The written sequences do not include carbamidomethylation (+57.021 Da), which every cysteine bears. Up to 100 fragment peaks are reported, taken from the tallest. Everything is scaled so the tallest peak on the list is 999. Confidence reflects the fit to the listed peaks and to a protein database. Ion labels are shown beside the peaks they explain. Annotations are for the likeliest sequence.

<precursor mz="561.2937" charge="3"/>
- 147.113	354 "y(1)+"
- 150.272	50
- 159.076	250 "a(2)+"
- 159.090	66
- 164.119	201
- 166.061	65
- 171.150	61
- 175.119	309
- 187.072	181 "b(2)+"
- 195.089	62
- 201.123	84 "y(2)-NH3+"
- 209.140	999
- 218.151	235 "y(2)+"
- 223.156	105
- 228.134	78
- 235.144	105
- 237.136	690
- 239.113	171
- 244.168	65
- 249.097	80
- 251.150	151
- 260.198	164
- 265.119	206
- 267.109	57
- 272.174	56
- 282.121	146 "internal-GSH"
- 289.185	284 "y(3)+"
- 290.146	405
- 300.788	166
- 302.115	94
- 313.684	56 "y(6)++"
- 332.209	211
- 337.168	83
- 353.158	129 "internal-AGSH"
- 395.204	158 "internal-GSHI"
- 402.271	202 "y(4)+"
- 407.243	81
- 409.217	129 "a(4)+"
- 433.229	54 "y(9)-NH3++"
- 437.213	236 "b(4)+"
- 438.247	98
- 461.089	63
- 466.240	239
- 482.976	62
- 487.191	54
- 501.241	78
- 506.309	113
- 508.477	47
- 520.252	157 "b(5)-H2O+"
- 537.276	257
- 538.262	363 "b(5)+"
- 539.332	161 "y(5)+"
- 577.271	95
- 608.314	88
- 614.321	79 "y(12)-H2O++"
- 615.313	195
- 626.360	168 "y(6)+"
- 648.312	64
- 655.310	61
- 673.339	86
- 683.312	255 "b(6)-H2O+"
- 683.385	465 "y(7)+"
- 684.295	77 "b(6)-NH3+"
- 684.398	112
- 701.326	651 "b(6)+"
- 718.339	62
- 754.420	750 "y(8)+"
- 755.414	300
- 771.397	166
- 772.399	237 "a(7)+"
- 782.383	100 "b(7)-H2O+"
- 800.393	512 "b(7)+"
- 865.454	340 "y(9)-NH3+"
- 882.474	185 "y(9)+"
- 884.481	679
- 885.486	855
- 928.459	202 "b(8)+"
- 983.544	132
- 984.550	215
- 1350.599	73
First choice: N(deam)AIHTYVQAGSHIAAK
Match confidence: 0.98
Not ruled out: n/a
PTMs: deamidation on N1; Calculated monoisotopic mass: 1680.8584 Da; Precursor mass error: +0.5 ppm; Backbone bonds with an ion: 13 of 15; From protein: Catalase (Cat, P04762); Location: 507-522; Species: Rattus norvegicus; Order taken from the database: N1-A2, I3-H4

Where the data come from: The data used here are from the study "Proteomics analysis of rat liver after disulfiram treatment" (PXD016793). The sample comes from Rattus norvegicus. Experimental condition: strain: Sprague-Dawley; material: liver; treatment: none (standard diet alone); dose: 0 mg/kg body weight; medium: standard diet; time: 12 weeks. The peptides come from proteins digested with trypsin. Fragment spectra were generated by HCD and measured on Q Exactive.